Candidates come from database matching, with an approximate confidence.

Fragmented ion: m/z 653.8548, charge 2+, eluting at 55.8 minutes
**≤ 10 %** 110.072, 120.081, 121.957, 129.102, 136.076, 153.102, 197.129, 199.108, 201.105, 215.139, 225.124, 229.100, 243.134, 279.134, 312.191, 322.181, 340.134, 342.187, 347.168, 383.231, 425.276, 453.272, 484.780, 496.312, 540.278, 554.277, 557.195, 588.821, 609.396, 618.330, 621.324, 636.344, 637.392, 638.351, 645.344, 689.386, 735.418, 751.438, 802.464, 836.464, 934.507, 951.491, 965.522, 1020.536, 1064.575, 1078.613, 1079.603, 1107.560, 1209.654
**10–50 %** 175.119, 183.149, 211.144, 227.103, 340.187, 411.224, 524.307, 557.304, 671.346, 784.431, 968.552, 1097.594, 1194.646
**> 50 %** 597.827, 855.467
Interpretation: ELLDTVNTVFR
P(correct): 90%
Modifications: none
Calculated monoisotopic mass: 1305.6929 Da
Precursor error: +1.7 ppm
Bonds covered: 6 of 10
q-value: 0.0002
Peak identities: 175.119 y1 +R, 636.344 y5, 735.418 y6 +V, 836.464 y7 +T, 951.491 y8 +D, 1064.575 y9 +L, 243.134 b2 +EL, 618.330 y5-H2O, 225.124 b2-H2O, 554.277 b5-H2O, 215.139 a2, 645.344 parent-NH3^2+, 120.081 immonium F
Likely also present: IPELAINPLGDR (2+), giving 211.144 b2, 340.187 b3, 347.168 y3, 453.272 b4, 524.307 b5, 557.304 y5, 637.392 b6, 671.346 y6, 751.438 b7, 784.431 y7, 855.467 y8, 968.552 y9, 1097.594 y10, 1194.646 y11

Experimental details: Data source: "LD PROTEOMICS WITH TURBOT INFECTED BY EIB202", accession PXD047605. Sample source (organism): Scophthalmus maximus. The protease used was trypsin. Precursors were fragmented using HCD; instrument: Q Exactive HF.